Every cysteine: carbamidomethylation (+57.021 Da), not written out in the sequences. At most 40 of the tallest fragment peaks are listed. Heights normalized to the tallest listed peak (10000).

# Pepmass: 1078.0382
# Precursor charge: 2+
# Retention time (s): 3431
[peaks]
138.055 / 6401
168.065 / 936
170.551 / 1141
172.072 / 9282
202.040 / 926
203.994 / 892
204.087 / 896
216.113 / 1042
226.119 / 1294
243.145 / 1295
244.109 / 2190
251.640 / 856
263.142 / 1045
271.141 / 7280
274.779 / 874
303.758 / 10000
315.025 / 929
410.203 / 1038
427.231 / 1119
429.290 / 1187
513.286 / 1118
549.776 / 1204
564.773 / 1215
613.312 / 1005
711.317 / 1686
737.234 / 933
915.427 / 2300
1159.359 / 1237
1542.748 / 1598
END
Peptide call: GNVVGWGVTEIQPHGGAQYVS
Match confidence: strong
Other possibilities: nothing close
Modified residues: none
Elemental formula: C96H143N27O30
Monoisotopic mass: 2154.0494 Da
Precursor error: +5.8 ppm
Share of listed intensity explained: 40%
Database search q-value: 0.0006
Protein's organism: Equus caballus
Observed mass: 2154.062 Da
Assigned peaks:
915.427 y(9)
1542.748 y(15)
172.072 b(2) +GN
271.141 b(3) +V
427.231 b(5) +VG
613.312 b(6) +W
410.203 b(5)-NH3
243.145 a(3)

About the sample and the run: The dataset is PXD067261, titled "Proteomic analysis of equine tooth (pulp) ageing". The sample derives from Equus caballus. The sample: material: dental pulp of cheek tooth; extract: guanidine hydrochloride extract. Proteins were digested with trypsin. What were the spectra measured on? Q Exactive HF.